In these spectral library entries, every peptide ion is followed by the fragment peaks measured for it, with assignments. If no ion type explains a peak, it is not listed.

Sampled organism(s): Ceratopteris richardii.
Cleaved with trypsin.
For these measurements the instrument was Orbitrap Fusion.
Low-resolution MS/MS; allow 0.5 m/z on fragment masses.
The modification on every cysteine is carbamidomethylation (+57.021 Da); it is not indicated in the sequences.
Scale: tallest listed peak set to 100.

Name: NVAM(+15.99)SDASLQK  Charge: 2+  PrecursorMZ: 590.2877
186.00, 7.7 "a2"
432.03, 7.4 "b4"
474.84, 14.7 "y9-H2O^2+ or y4"
483.55, 20.2 "y9^2+"
581.43, 42.7 "parent-H2O^2+"
688.11, 4.8 "b7-NH3"
731.27, 4.2 "y7-NH3"
748.20, 12.4 "y7"
895.15, 12.5 "y8"
966.16, 100.0 "y9"
Chance of being right: 95%

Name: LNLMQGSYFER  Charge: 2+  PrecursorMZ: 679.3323
228.08, 23.8 "b2"
341.12, 30.0 "b3"
443.99, 13.8 "a4 or y7^2+"
451.13, 12.3 "y3"
472.12, 16.4 "b4"
565.78, 23.8 "y9^2+"
583.17, 12.0 "b5-NH3"
600.03, 21.6 "b5"
614.21, 18.7 "y4"
670.42, 100.0 "parent-H2O^2+"
701.14, 16.5 "y5"
758.16, 94.6 "y6"
759.14, 39.4 "y6 isotope"
869.22, 13.1 "y7-NH3"
886.20, 85.0 "y7"
887.18, 38.6 "y7 isotope"
1017.21, 58.1 "y8"
1018.21, 31.6 "y8 isotope"
1130.27, 32.5 "y9"
1131.19, 27.1 "y9 isotope"
Chance of being right: 99%

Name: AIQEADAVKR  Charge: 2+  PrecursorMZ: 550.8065
402.37, 6.7 "y3"
449.97, 100.0 "y8-H2O^2+"
458.78, 47.7 "y8^2+"
473.36, 32.2 "y4"
541.40, 41.6 "parent-H2O^2+"
571.29, 9.4 "y5-NH3"
588.41, 18.2 "y5"
589.28, 5.5 "y5 isotope"
659.42, 21.0 "y6"
660.37, 10.2 "y6 isotope"
788.42, 28.9 "y7"
789.36, 11.3 "y7 isotope"
899.43, 5.5 "y8-NH3"
916.38, 23.8 "y8"
917.42, 13.7 "y8 isotope"
Chance of being right: 99%

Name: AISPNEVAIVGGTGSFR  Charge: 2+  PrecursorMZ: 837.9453
624.34, 14.0 "y6"
681.30, 61.9 "y7"
682.29, 16.6 "y7 isotope"
693.43, 14.8 "b7-H2O or y14-H2O^2+"
702.46, 100.0 "y14^2+"
711.45, 12.7 "b7"
746.06, 61.3 "y15^2+"
780.37, 50.7 "y8"
781.36, 14.8 "y8 isotope"
782.33, 26.1 "b8"
783.34, 7.8 "b8 isotope"
828.83, 23.7 "parent-H2O^2+"
893.46, 19.6 "y9"
894.41, 9.6 "y9 isotope"
895.51, 24.6 "b9"
896.39, 8.0 "b9 isotope"
964.57, 37.5 "y10"
965.54, 19.6 "y10 isotope"
994.51, 27.5 "b10"
995.52, 13.8 "b10 isotope"
1051.46, 8.3 "b11"
1063.59, 14.5 "y11"
1403.80, 9.0 "y14"
Chance of being right: 99%